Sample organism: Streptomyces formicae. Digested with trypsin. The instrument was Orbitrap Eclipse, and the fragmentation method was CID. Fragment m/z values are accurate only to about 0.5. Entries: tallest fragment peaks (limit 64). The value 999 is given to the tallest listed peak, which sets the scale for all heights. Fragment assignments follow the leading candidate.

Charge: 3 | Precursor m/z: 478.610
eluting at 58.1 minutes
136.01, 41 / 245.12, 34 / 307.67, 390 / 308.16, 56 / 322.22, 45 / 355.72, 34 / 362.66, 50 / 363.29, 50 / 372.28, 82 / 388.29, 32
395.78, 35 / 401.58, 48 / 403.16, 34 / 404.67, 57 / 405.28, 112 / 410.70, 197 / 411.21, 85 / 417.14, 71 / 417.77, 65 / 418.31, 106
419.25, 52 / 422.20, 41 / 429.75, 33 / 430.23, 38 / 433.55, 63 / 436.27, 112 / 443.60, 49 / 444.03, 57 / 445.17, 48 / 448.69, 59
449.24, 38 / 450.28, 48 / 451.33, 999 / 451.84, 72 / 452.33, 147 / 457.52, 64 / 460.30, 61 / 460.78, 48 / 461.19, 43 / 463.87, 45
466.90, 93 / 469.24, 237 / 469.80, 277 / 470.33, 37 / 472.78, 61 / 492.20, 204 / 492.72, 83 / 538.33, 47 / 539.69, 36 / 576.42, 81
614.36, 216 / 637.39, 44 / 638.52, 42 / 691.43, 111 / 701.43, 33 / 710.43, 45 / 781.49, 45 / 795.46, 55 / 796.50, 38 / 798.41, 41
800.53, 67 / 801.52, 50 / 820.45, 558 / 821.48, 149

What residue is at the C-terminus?
Lysine, K.

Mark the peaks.
y1+ +K[+304.2071]: 451.33
y2+ +Y: 614.36
y2++: 307.67
y3++ +E: 372.28
y4++ +D: 429.75
b1+ +[+304.2071]-I: 418.31
b3+ +SA: 576.42
b4+ +D: 691.43
b5+ +E: 820.45
b5++: 410.70
b6++ +Y: 492.20
imm. Y: 136.01
b5+ isotope: 821.48

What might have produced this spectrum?
[+304.2071]-ISADEYK[+304.2071] 95%

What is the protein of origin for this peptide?
Cytochrome bc1 complex Rieske iron-sulfur subunit (KY5_1883c, A0A291Q583), residues 70 to 76.